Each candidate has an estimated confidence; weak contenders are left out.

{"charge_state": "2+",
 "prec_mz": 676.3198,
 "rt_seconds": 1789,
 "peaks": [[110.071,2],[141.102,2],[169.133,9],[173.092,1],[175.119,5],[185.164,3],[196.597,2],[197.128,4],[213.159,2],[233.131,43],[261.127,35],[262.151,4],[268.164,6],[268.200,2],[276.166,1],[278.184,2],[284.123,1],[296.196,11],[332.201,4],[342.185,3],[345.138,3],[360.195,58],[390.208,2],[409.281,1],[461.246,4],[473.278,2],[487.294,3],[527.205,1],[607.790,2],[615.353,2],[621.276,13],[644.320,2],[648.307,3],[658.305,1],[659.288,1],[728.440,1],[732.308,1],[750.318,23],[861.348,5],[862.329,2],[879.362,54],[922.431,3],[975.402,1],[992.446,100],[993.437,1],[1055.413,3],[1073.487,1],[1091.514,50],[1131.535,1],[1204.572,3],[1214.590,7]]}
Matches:
#1 M(+15.99)LVIEEC(+57.02)ANTR (prob. 0.99)
PTMs: oxidation on M1 and carbamidomethylation on C7
Species: Sordaria macrospora
Precursor neutral mass: 1350.625 Da
Fragment ions: 992.446 [y8], 360.195 [b3], 879.362 [y7], 1091.514 [y9], 233.131 [a2], 261.127 [b2], 750.318 [y6], 621.276 [y5], 296.196 [b3-CH4SO], 175.119 [y1], 861.348 [y7-H2O], 197.128 [b2-CH4SO], 332.201 [a3], 461.246 [y4], 185.164 [int(LV-CO)], 342.185 [b3-H2O], 213.159 [int(LV)], 644.320 [p-CH4SO++], 390.208 [y3], 862.329 [y7-NH3], 473.278 [b4], 276.166 [y2], 409.281 [b4-CH4SO], 732.308 [y6-H2O]

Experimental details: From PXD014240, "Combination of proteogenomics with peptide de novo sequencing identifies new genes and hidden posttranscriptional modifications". organism=Sordaria macrospora. Recorded for this sample: strain: R19027 (wild type); genotype: wild type; genome: PRJNA391581; material: mycelium; time: 7 days; medium: BMM liquid medium; method: trypsin digestion, pH 8. The sample was digested using trypsin.